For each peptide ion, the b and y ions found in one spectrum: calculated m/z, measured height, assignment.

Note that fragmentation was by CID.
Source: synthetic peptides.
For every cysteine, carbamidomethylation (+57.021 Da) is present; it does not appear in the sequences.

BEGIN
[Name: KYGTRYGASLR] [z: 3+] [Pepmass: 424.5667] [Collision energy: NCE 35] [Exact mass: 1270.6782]
175.097: 1 [b3(2+)]
175.119: 1 [y1]
223.640: 1 [y4(2+)]
288.203: 1 [y2]
292.166: 1 [b2]
303.672: 1 [b5(2+)]
333.682: 1 [y6(2+)]
349.187: 1 [b3]
375.235: 1 [y3]
385.203: 1 [b6(2+)]
411.733: 1 [y7(2+)]
446.272: 1 [y4]
449.233: 1 [b8(2+)]
450.235: 1 [b4]
462.257: 1 [y8(2+)]
490.767: 22 [y9(2+)]
492.749: 1 [b9(2+)]
503.294: 1 [y5]
549.291: 1 [b10(2+)]
572.299: 100 [y10(2+)]
606.336: 1 [b5]
666.357: 1 [y6]
769.399: 1 [b6]
822.458: 1 [y7]
923.506: 1 [y8]
984.490: 1 [b9]
END

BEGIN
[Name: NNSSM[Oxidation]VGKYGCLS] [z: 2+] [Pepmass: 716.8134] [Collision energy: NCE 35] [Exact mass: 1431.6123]
219.134: 4 [y2]
229.093: 4 [b2]
316.125: 5 [b3]
364.176: 3 [y6(2+)]
379.165: 6 [y3]
403.157: 6 [b4]
436.186: 6 [y4]
442.221: 7 [y8(2+)]
499.224: 5 [b9(2+)]
527.735: 16 [b10(2+)]
550.193: 18 [b5]
559.254: 8 [y10(2+)]
599.249: 52 [y5]
607.750: 44 [b11(2+)]
649.261: 32 [b6]
659.792: 40 [y12(2+)]
664.292: 100 [b12(2+)]
706.282: 5 [b7]
727.344: 10 [y6]
784.366: 72 [y7]
834.377: 23 [b8]
883.434: 25 [y8]
997.441: 26 [b9]
1030.470: 12 [y9]
1054.462: 10 [b10]
1117.502: 19 [y10]
1204.534: 17 [y11]
1214.493: 10 [b11]
1318.577: 1 [y12]
END

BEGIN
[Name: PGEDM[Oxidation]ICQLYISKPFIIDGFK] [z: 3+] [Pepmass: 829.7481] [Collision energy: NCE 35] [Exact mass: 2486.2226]
284.124: 2 [b3]
294.181: 1 [y2]
351.203: 17 [y3]
399.151: 20 [b4]
420.237: 1 [y7(2+)]
466.230: 6 [y4]
468.763: 5 [y8(2+)]
532.811: 2 [y9(2+)]
546.186: 4 [b5]
576.327: 6 [y10(2+)]
579.314: 6 [y5]
659.271: 14 [b6]
692.398: 8 [y6]
714.400: 15 [y12(2+)]
819.301: 9 [b7]
839.466: 5 [y7]
898.423: 1 [b15(2+)]
914.987: 12 [y15(2+)]
936.519: 100 [y8]
947.360: 16 [b8]
971.529: 12 [y16(2+)]
1011.507: 4 [b17(2+)]
1045.047: 42 [y17(2+)]
1060.444: 27 [b9]
1064.614: 12 [y9]
1097.532: 5 [b19(2+)]
1102.560: 7 [y18(2+)]
1151.646: 35 [y10]
1167.081: 4 [y19(2+)]
1171.066: 3 [b20(2+)]
1195.592: 13 [y20(2+)]
1223.507: 15 [b10]
1264.730: 8 [y11]
1336.591: 14 [b11]
1423.623: 10 [b12]
1427.793: 3 [y12]
1540.877: 1 [y13]
1551.718: 1 [b13]
1668.936: 1 [y14]
END

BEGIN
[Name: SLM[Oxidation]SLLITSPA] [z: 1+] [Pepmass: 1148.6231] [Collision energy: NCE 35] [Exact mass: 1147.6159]
348.159: 1 [b3]
435.191: 1 [b4]
488.271: 1 [y5]
548.275: 2 [b5]
601.356: 1 [y6]
661.359: 12 [b6]
714.440: 1 [y7]
774.443: 32 [b7]
801.472: 1 [y8]
875.491: 22 [b8]
948.507: 1 [y9]
962.523: 100 [b9]
1059.575: 4 [b10]
1061.591: 1 [y10]
END

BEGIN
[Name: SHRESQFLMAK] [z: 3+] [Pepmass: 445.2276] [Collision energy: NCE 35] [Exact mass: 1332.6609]
147.113: 13 [y1]
175.099: 2 [y3(2+)]
191.103: 3 [b3(2+)]
218.150: 11 [y2]
225.098: 19 [b2]
231.641: 2 [y4(2+)]
255.625: 7 [b4(2+)]
299.141: 10 [b5(2+)]
305.175: 6 [y5(2+)]
349.190: 31 [y3]
363.170: 51 [b6(2+)]
369.204: 1 [y6(2+)]
381.199: 3 [b3]
412.720: 3 [y7(2+)]
436.704: 50 [b7(2+)]
462.274: 31 [y4]
493.246: 100 [b8(2+)]
510.242: 4 [b4]
555.292: 70 [y9(2+)]
558.766: 44 [b9(2+)]
594.285: 55 [b10(2+)]
597.274: 5 [b5]
609.343: 55 [y5]
623.822: 12 [y10(2+)]
725.333: 11 [b6]
737.401: 5 [y6]
824.433: 4 [y7]
872.401: 4 [b7]
953.476: 1 [y8]
985.485: 6 [b8]
1116.526: 1 [b9]
END

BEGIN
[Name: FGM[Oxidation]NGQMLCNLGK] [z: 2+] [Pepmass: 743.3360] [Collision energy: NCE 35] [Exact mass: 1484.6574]
317.218: 10 [y3]
352.133: 6 [b3]
418.212: 1 [y7(2+)]
431.261: 25 [y4]
466.175: 8 [b4]
482.241: 2 [y8(2+)]
510.752: 1 [y9(2+)]
523.197: 5 [b5]
567.773: 1 [y10(2+)]
591.292: 100 [y5]
641.291: 25 [y11(2+)]
651.255: 12 [b6]
669.802: 20 [y12(2+)]
704.376: 82 [y6]
782.296: 12 [b7]
835.416: 91 [y7]
895.380: 20 [b8]
963.475: 26 [y8]
1020.497: 47 [y9]
1055.411: 12 [b9]
1134.539: 41 [y10]
1169.454: 10 [b10]
1281.575: 1 [y11]
1282.538: 31 [b11]
1338.596: 1 [y12]
1339.559: 7 [b12]
END

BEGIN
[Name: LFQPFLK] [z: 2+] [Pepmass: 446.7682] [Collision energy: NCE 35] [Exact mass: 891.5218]
147.113: 2 [y1]
260.197: 2 [y2]
261.160: 42 [b2]
316.692: 2 [y5(2+)]
389.218: 23 [b3]
390.226: 7 [y6(2+)]
407.265: 1 [y3]
486.271: 1 [b4]
504.318: 60 [y4]
632.377: 100 [y5]
633.340: 25 [b5]
746.424: 5 [b6]
779.445: 12 [y6]
END